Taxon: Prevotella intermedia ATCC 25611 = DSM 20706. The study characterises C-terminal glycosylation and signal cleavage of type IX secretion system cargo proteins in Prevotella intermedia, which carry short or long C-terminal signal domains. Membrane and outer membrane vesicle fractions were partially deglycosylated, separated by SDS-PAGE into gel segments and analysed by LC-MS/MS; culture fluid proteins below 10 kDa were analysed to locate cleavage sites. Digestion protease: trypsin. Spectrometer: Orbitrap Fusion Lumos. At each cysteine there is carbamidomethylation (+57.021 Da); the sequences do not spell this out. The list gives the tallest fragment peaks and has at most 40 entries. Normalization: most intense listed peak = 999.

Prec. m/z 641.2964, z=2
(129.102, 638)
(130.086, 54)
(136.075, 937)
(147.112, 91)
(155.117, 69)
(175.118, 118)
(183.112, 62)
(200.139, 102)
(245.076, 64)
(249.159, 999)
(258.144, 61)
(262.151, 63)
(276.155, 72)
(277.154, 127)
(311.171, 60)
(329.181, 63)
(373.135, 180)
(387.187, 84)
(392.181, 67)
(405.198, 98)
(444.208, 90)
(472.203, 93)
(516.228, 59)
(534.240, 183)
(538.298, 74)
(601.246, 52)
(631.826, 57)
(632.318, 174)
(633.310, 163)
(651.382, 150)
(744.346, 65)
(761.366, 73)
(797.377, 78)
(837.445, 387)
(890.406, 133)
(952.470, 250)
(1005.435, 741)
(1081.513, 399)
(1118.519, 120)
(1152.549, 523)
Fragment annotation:
129.102	y1-H2O
130.086	y1-NH3
136.075	imm(Y)
147.112	y1
245.076	int. DE
249.159	a2
258.144	y2-H2O
276.155	y2
277.154	b2
373.135	int. DEQ
387.187	y3-H2O
392.181	b3
405.198	y3
472.203	int. DEQV
516.228	y4-H2O
534.240	y4
633.310	y5
744.346	y6-NH3
761.366	y6
890.406	y7
1005.435	y8
1118.519	y9
Call: YIDEQVEEEK
Confidence: confident, 99%
PTMs: none; Chemical formula: C55H84N12O23; Mass error: +0.8 ppm; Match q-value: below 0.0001; Observed mass: 1280.578 Da
Further peaks fit a co-eluting peptide: KAEDGELYISR, charge 2, m/z 640.83; its peaks: y1 175.118, b2 200.139, y2 262.151, b3 329.181, b4 444.208, y4 538.298, y5 651.382, y7 837.445, y8 952.470, y9 1081.513, y10 1152.549